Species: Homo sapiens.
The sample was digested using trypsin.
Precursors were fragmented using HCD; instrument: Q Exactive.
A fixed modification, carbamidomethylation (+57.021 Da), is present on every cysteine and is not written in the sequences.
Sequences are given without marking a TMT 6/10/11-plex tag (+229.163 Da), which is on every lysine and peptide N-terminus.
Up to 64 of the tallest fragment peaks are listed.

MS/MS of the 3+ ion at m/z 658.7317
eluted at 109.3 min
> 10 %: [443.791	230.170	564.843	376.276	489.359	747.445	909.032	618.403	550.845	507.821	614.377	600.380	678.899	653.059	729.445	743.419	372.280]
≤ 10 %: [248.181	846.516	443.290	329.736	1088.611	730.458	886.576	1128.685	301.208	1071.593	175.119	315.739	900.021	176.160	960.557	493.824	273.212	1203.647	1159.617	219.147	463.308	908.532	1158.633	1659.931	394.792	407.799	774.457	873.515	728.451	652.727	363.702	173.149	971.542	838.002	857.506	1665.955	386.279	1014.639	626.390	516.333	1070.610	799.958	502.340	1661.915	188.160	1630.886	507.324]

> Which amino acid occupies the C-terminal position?
Lysine (K)

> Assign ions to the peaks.
376.276 y1 +K, 489.359 y2 +L, 618.403 y3 +E, 747.445 y4 +E, 846.516 y5 +V, 960.557 y6 +N, 1088.611 y7 +Q, 1203.647 y8 +D, 301.208 b1 +A, 329.736 b2^2 +K, 386.279 b3^2 +I, 886.576 b4 +D, 443.791 b4^2, 1014.639 b5 +Q, 507.821 b5^2, 1128.685 b6 +N, 564.843 b6^2, 614.377 b7^2 +V, 678.899 b8^2 +E, 743.419 b9^2 +E, 799.958 b10^2 +L, 1070.610 y7-18, 1071.593 y7-17, 273.212 a1, 652.727 precursor-18^3, 653.059 precursor-17^3, 230.170 intact tag

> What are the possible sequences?
AKIDQNVEELK 99%

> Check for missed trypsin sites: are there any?
Yes; the enzyme missed 1, after K2.

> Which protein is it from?
Apolipoprotein A-IV (APOA4, P06727), residues 188 to 198.

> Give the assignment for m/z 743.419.
m/z 743.419 = b9^2; the first 9 residues (AKIDQNVEE), charge 2+.

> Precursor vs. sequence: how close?
Theory gives m/z 658.7328; the error is then -1.7 ppm.